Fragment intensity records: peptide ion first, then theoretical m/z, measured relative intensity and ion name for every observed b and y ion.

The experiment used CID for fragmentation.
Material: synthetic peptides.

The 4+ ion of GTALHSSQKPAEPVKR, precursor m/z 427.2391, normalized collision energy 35
152.111 1 y2^2
159.076 4 b2
167.117 2 y4^3
175.119 2 y1
201.645 1 y3^2
210.131 1 y5^3
230.114 2 b3
233.810 1 y6^3
250.171 23 y4^2
266.161 1 y7^3
284.148 1 b6^2
303.214 4 y2
304.163 1 b9^3
336.514 1 b10^3
343.198 2 b4
350.211 1 y6^2
351.545 1 y9^3
360.193 1 b11^3
380.556 4 y10^3
391.693 3 b8^2
398.737 28 y7^2
402.282 3 y3
403.207 3 b12^3
409.567 18 y11^3
435.558 1 b13^3
455.253 55 y12^3
455.741 55 b9^2
462.785 4 y8^2
468.581 1 b14^3
480.257 2 b5
492.948 43 y13^3
499.335 8 y4
504.267 1 b10^2
516.627 100 y14^3
526.814 2 y9^2
539.786 1 b11^2
550.309 2 y15^3
567.289 1 b6
570.330 4 y10^2
604.307 11 b12^2
613.846 12 y11^2
628.378 1 y5
652.833 1 b13^2
654.321 1 b7
682.376 2 y12^2
699.415 1 y6
702.367 1 b14^2
738.918 1 y13^2
766.415 1 b15^2
782.379 2 b8
796.468 2 y7
910.474 1 b9
924.562 1 y8
1007.527 1 b10
1052.621 1 y9
1207.607 1 b12

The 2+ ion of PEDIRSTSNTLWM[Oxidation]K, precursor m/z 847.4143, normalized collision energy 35
294.148 6 y2
342.130 6 b3
400.201 1 b7^2
448.221 1 y7^2
455.214 1 b4
480.228 13 y3
500.738 1 b9^2
542.261 5 y9^2
551.262 3 b10^2
593.312 7 y4
607.804 4 b11^2
611.315 7 b5
620.311 1 y10^2
676.853 100 y11^2
694.359 5 y5
698.347 3 b6
700.844 12 b12^2
734.367 24 y12^2
774.362 11 b13^2
798.888 3 y13^2
799.394 7 b7
808.402 3 y6
886.427 2 b8
895.434 3 y7
996.482 2 y8
1000.469 10 b9
1083.514 8 y9
1101.517 8 b10
1214.601 42 b11
1239.615 2 y10
1352.699 5 y11
1400.680 33 b12
1467.726 1 y12
1547.716 3 b13
1596.769 1 y13

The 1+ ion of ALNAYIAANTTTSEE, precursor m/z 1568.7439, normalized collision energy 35
533.272 10 b5
566.230 3 y5
646.356 20 b6
667.278 6 y6
717.393 25 b7
781.321 19 y7
788.430 52 b8
852.358 41 y8
902.473 37 b9
923.395 83 y9
1003.521 98 b10
1036.479 40 y10
1104.568 36 b11
1199.543 30 y11
1205.616 69 b12
1270.580 12 y12
1292.648 53 b13
1384.623 15 y13
1421.691 100 b14
1497.707 5 y14

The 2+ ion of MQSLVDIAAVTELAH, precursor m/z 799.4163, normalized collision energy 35
227.114 1 y2
260.106 11 b2
340.198 6 y3
347.138 9 b3
460.222 7 b4
469.241 23 y4
520.275 1 y10^2
559.291 20 b5
570.288 66 y5
626.351 5 y12^2
669.357 52 y6
674.318 21 b6
733.896 6 y14^2
740.394 79 y7
787.402 21 b7
811.431 72 y8
858.439 28 b8
924.515 26 y9
929.476 18 b9
1028.544 52 b10
1039.542 100 y10
1129.592 17 b11
1138.610 45 y11
1251.694 10 y12
1258.635 6 b12
1338.726 41 y13
1371.719 2 b13
1442.756 12 b14